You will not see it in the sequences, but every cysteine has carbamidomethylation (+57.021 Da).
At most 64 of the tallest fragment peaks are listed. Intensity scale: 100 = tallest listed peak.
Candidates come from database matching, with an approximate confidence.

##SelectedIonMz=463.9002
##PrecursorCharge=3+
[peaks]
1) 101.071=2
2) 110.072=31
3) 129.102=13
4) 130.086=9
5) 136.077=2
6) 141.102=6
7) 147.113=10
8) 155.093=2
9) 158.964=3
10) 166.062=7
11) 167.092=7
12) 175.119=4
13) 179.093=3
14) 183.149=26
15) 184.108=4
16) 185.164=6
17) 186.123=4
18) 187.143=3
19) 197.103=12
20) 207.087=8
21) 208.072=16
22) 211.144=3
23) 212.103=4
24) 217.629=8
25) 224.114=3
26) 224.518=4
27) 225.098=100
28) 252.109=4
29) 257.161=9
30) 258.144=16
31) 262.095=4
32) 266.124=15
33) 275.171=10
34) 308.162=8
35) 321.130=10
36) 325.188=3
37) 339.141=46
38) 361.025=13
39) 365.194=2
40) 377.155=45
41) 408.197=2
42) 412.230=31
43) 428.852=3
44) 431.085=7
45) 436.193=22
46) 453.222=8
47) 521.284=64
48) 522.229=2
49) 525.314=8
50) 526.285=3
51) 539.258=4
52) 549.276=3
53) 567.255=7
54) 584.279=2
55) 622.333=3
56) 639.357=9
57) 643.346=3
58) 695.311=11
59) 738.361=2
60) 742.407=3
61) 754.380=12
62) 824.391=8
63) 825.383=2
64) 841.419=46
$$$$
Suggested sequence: SHNPISDNLHQK
Confidence: very high
Other candidates: none
Modified residues: none | Elemental formula: C58H92N20O20 | Theoretical neutral mass: 1388.6797 Da | Mass error: -0.7 ppm | Intensity explained: 73% | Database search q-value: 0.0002
Peaks accounted for: 225.098 (b2); 521.284 (a5); 339.141 (b3); 841.419 (y7); 412.230 (y3); 110.072 (immonium H); 183.149 (int. PI-CO); 436.193 (b4); 258.144 (y2-NH3); 266.124 (int. HQ); 129.102 (y1-H2O); 197.103 (a2); 754.380 (y6); 275.171 (y2); 321.130 (b3-H2O); 147.113 (y1); 639.357 (y5); 257.161 (y2-H2O); 130.086 (y1-NH3); 525.314 (y4); 824.391 (y7-NH3); 207.087 (b2-H2O); 252.109 (int. HN); 212.103 (int. NP); 184.108 (int. NP-CO); 224.114 (int. HN-CO); 325.188 (int. NPI); 211.144 (int. PI); 622.333 (y5-NH3); 526.285 (y9^2+); 549.276 (b5); 408.197 (a4); 101.071 (immonium Q); 365.194 (int. NLH)

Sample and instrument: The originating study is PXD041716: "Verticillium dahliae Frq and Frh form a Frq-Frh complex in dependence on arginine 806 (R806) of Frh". Taxonomy: Verticillium dahliae JR2. The proteins underwent trypsin digestion. Recorded on Q Exactive HF. Charge deconvolution was applied to those fragments whose charge was readable.